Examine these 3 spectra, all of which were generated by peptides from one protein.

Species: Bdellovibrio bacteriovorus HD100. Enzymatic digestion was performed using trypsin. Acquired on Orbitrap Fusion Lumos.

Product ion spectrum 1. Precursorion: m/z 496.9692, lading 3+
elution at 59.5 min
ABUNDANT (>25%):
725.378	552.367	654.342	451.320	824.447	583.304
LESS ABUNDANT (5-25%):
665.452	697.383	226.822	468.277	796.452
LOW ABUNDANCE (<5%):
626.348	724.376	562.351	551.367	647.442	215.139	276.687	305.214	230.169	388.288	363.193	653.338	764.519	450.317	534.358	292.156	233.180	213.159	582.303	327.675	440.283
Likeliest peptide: (+304.21)-YDAAVITK(+304.21)
Probability correct: 99%
Fragment annotation: 213.159 internal-VI; 215.139 internal-IT; 276.687 y2^2; 305.214 intact tag; 440.283 a1; 451.320 y1; 468.277 b1; 534.358 y2-H2O; 552.367 y2; 583.304 b2; 626.348 a3; 647.442 y3-H2O; 654.342 b3; 665.452 y3; 697.383 a4; 725.378 b4; 764.519 y4; 796.452 a5; 824.447 b5

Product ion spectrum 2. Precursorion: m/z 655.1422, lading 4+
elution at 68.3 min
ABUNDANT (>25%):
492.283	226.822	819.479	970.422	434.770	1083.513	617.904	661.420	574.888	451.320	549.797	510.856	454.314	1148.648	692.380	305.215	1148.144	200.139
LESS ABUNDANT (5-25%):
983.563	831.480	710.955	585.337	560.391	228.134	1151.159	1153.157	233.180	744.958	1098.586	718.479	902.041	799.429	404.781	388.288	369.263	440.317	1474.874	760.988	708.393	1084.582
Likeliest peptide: (+304.21)-K(+304.21)AVLVDSVVDDK(+304.21)FNR
Probability correct: 99%
Fragment annotation: 305.215 intact tag; 369.263 b1^2; 404.781 b2^2; 434.770 y4^2; 454.314 b3^2; 492.283 y5^2; 510.856 b4^2; 549.797 y6^2; 560.391 b5^2; 617.904 b6^2; 661.420 b7^2; 692.380 y9^2; 710.955 b8^2; 799.429 y11^2; 983.563 y5; 1098.586 y6

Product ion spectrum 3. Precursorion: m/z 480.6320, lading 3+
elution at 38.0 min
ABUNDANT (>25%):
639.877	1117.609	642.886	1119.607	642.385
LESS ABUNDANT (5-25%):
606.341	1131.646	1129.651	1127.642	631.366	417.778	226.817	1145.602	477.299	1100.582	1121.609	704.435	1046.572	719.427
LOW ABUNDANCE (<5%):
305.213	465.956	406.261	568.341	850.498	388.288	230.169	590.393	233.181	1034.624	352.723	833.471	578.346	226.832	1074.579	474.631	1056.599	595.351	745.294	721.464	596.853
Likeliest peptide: (+304.21)-TAELNK(+304.21)R
Probability correct: 99%
Fragment annotation: 305.213 intact tag; 352.723 y3-NH3^2; 406.261 b1; 417.778 y4^2; 474.631 prec-H2O^3; 477.299 b2; 578.346 a3; 590.393 y2-NH3; 606.341 b3; 704.435 y3-NH3; 719.427 b4; 721.464 y3; 833.471 b5; 1034.624 y6

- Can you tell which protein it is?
  Large ribosomal subunit protein uL4 (rplD, P61061).

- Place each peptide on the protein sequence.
  TAELNKR (135-141), KAVLVDSVVDDKFNR (149-163), YDAAVITK (187-194).

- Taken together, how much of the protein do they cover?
  Coverage 14% (30/209 residues).